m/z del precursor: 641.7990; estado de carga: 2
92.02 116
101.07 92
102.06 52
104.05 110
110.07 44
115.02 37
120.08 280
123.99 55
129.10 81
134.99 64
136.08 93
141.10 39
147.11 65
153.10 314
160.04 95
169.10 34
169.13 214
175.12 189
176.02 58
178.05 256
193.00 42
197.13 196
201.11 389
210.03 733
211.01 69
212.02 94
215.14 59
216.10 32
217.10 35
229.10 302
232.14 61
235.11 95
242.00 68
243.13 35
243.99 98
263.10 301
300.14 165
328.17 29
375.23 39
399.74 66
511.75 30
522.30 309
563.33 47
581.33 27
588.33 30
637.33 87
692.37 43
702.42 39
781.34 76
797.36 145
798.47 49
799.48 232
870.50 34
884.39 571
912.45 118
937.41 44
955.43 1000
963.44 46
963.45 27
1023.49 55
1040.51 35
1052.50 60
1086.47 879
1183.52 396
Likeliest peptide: VPMASC(cam)DFSIR, probability 0.99
PTMs: carbamidomethylation on C6
Chemical formula: C54H87N15O17S2
Monoisotopic mass: 1281.5846 Da
Organism: Homo sapiens
Precursor neutral mass: 1281.583 Da
Residues whose order the peaks leave open: S9-I10
Matched peaks:
Imm-M	104.05
Imm-F	120.08
a2	169.13
y1	175.12
b2	197.13
int. PM-CO	201.11
int. FS-H2O	217.10
int. PM	229.10
int. FS	235.11
int. DF	263.10
int. PMA	300.14
b3	328.17
y3	375.23
y4	522.30
y5	637.33
y6	797.36
y7	884.39
y8-H2O	937.41
y8	955.43
y9	1086.47
y10	1183.52

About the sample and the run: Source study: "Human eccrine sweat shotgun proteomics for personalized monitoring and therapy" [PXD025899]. Organism: Homo sapiens. The proteins were cleaved with trypsin. Mass spectrometer used: Q Exactive Plus. Peaks come from MaxQuant's processed lists, in which most multiply charged fragments are given as 1+.